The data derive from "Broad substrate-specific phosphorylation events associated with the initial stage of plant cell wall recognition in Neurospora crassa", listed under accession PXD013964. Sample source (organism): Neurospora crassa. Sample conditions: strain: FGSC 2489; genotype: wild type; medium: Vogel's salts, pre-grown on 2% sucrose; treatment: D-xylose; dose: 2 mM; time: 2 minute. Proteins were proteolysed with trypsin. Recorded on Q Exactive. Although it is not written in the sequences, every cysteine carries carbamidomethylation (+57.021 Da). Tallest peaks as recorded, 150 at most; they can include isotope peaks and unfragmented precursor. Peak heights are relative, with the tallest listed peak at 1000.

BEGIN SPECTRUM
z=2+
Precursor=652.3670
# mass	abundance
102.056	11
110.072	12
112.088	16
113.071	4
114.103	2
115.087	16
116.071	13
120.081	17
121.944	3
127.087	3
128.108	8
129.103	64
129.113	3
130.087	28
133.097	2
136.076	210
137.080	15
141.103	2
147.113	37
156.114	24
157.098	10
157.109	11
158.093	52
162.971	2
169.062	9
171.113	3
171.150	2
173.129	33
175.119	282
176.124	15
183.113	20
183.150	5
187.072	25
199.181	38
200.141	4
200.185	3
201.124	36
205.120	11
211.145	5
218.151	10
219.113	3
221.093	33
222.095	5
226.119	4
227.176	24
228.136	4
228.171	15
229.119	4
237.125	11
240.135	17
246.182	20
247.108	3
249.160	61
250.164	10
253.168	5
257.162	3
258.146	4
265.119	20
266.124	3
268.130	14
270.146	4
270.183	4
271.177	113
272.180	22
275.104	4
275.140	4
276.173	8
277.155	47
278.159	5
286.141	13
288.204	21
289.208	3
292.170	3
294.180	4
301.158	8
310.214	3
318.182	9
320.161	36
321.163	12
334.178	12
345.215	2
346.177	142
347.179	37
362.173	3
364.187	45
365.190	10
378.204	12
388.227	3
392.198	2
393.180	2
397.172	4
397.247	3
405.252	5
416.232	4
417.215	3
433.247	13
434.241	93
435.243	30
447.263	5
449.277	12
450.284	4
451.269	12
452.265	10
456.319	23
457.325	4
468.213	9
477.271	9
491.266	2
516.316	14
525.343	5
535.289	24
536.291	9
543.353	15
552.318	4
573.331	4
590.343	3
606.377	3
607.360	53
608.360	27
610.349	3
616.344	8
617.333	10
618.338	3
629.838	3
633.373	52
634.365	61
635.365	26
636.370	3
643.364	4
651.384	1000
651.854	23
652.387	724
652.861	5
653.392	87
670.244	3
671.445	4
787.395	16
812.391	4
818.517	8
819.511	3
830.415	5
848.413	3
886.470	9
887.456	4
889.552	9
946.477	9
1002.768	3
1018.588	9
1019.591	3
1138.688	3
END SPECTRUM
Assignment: EGVEAFKSPIVK
Reliability: 90%
Other possibilities: none
Modified residues: none
Elemental formula: C60H98N14O18
Theoretical neutral mass: 1302.7184 Da
Error: +0.8 ppm
Explained intensity: 8%
Bond coverage: 9 of 11
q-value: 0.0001
Species: Neurospora crassa
Stretches of unproven order: E1-G2, P9-I10
Assignments: y1-H2O (129.10) | y1 (147.11) | y1-NH3 (130.09) | b2 (187.07) | y4 (456.32) | y2 (246.18) | F immonium (120.08) | y2-H2O (228.17) | y5 (543.35) | b3-H2O (268.13) | b3 (286.14) | a1 (102.06) | y8 (889.55) | b5-H2O (468.21) | b2-H2O (169.06) | y9 (1018.59) | y7 (818.52) | y5-H2O (525.34) | b8-H2O (830.42) | parent-H2O 2+ (643.36) | b4-H2O (397.17) | y4 isotope (457.33) | a3 (258.15) | y6 (671.45) | y9 isotope (1019.59) | b8 (848.41)